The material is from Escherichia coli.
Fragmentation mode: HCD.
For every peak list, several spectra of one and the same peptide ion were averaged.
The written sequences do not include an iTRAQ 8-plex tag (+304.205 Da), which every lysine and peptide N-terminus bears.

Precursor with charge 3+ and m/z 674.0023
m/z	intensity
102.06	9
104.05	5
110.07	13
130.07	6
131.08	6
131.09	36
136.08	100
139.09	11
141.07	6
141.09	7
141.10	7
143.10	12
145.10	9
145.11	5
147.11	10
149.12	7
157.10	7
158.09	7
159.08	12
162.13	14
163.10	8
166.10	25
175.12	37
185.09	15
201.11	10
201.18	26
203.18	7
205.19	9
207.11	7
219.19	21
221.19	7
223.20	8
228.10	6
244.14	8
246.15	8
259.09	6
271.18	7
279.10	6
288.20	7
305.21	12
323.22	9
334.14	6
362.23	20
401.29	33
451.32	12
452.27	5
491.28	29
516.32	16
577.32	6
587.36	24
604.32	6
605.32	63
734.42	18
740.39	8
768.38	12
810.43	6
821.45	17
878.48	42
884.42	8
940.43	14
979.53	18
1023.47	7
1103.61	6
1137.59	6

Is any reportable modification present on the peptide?
No modifications to list.

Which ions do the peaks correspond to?
175.12 -> y(1) +R; 288.20 -> y(2) +L; 401.29 -> y(3) +L; 516.32 -> y(4) +D; 587.36 -> y(5) +A; 734.42 -> y(6) +F; 821.45 -> y(7) +S; 878.48 -> y(8) +G; 979.53 -> y(9) +T; 1137.59 -> y(11) +GT; 362.23 -> b(1) +G; 491.28 -> b(2) +E; 605.32 -> b(3) +N; 768.38 -> b(4) +Y; 940.43 -> b(6) +DG; 158.09 -> y(1)-NH3; 271.18 -> y(2)-NH3; 1023.47 -> b(7)-H2O; 577.32 -> a(3); 740.39 -> a(4); 131.08 -> int(GT-CO); 141.07 -> int(GT-H2O); 159.08 -> int(GT); 279.10 -> int(YD); 334.14 -> int(FAD); 102.06 -> immonium E; 136.08 -> immonium Y; 305.21 -> cleaved tag

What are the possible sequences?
{"GENYDGTTGSFADLLR": 0.99}

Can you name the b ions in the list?
b1, b2, b3, b4 and b6.

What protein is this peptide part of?
tRNA-2-methylthio-N(6)-dimethylallyladenosine synthase (miaB, P0AEI1), residues 208 to 223.

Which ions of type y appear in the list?
y1, y2, y3, y4, y5, y6, y7, y8, y9 and y11.

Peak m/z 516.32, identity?
The signal at m/z 516.32 corresponds to y(4), namely the last 4 residues (DLLR), charge 1+.